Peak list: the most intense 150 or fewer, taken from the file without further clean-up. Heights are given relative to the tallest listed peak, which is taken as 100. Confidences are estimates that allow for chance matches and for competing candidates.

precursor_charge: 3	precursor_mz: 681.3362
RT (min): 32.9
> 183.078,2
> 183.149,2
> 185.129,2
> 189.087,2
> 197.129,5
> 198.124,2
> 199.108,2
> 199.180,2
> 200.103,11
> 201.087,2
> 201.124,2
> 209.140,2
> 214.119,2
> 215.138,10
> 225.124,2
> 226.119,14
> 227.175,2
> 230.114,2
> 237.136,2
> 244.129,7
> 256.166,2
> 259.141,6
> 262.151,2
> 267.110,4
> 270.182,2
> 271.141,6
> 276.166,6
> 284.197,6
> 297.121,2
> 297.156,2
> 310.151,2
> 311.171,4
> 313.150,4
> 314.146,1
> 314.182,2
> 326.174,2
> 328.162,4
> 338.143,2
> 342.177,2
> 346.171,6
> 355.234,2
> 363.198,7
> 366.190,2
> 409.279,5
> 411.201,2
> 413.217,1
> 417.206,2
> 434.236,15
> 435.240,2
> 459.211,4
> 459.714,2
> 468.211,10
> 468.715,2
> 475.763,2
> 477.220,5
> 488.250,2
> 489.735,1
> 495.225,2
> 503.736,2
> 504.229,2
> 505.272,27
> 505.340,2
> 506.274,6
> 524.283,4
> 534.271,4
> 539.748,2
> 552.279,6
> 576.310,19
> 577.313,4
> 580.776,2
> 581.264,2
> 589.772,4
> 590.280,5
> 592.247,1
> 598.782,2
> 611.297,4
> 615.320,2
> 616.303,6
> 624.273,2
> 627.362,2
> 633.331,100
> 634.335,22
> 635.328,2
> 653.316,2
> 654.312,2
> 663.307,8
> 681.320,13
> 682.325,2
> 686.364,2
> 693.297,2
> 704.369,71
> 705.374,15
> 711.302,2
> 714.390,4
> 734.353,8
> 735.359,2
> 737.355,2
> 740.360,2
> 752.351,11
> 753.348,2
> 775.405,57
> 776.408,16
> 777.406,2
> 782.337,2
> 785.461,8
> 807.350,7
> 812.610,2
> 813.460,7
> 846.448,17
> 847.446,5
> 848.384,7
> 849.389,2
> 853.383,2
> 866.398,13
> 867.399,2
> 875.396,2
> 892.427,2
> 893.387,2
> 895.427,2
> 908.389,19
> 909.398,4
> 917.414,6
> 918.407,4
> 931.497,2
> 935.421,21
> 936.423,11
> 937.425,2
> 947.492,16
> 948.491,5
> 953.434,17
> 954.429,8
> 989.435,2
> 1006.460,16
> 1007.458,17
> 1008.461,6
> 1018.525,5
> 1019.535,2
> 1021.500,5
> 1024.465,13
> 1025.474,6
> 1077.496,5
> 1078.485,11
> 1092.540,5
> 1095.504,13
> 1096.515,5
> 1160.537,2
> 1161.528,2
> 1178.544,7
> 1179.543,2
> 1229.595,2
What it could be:
* ELTAHEANSAATAAAGAAASTR, firm
PTMs: none
Elemental formula: C82H136N28O33
Precursor mass error: +2.1 ppm
Bonds covered: 15 of 21
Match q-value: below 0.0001
Protein match: Uncharacterized protein (LMXM_31_3430, E9B3C6)
Protein positions: 56-77
Taxon: Leishmania mexicana
Measured neutral mass: 2040.987 Da
Peaks accounted for:
183.078: internal EA-H2O
189.087: internal ST
200.103: internal AAG
201.087: internal EA
214.119: internal AAA
215.138: a2+
225.124: b2-H2O+
226.119: internal AAT-H2O
230.114: internal SAA
244.129: internal AAT
259.141: y2-NH3+
267.110: internal HE
271.141: internal AAAG
276.166: y2+
310.151: internal TAH
326.174: b3-H2O+
338.143: internal AHE
346.171: y3-NH3+
363.198: y3+
417.206: y4-NH3+
434.236: y4+
435.240: y4+ M+1
468.211: b9-H2O++
468.715: b9-H2O++ M+1
477.220: b9++
488.250: y5-NH3+
503.736: b10-H2O++
504.229: b10-NH3++
505.272: y5+
506.274: y5+ M+1
524.283: a5+
534.271: b5-H2O+
539.748: b11-NH3++
552.279: b5+
576.310: y6+
577.313: y6+ M+1
589.772: b12-H2O++
598.782: b12++
615.320: y7-H2O+
616.303: y7-NH3+
633.331: y7+
634.335: y7+ M+1
663.307: b6-H2O+
686.364: y8-H2O+
704.369: y8+
705.374: y8+ M+1
734.353: b7-H2O+
735.359: b7-H2O+ M+1
737.355: y17-NH3++
752.351: b7+
753.348: b7+ M+1
775.405: y9+
776.408: y9+ M+1
777.406: y9+ M+2
846.448: y10+
847.446: y10+ M+1
848.384: b8-H2O+
849.389: b8-H2O+ M+1
866.398: b8+
867.399: b8+ M+1
875.396: b20-NH3++
935.421: b9-H2O+
936.423: b9-H2O+ M+1
937.425: b9-H2O+ M+2
947.492: y11+
948.491: y11+ M+1
953.434: b9+
1006.460: b10-H2O+
1018.525: y12+
1019.535: y12+ M+1
1021.500: prec++
1024.465: b10+
1025.474: b10+ M+1
1077.496: b11-H2O+
1078.485: b11-NH3+
1095.504: b11+
1096.515: b11+ M+1
1178.544: b12-H2O+
1179.543: b12-H2O+ M+1
Likely co-fragmented peptide: VALAVTC(+57.02)NAAESR/2 at m/z 681.35, with y2+ 262.151, b3+ 284.197, b4+ 355.234, y8+ 908.389, y9+ 1007.458

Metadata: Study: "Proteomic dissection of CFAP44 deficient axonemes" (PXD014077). Taxon: Leishmania mexicana MHOM/GT/2001/U1103. The sample: strain: MHOM/GT/2001/U1103 Cas9 T7; material: flagellar skeletons (axonemes) of promastigotes; genotype: parental (Cas9 T7); extract: detergent- and salt-insoluble flagellar skeleton fraction. The protease used was trypsin. Spectra from Q Exactive, fragmentation method HCD.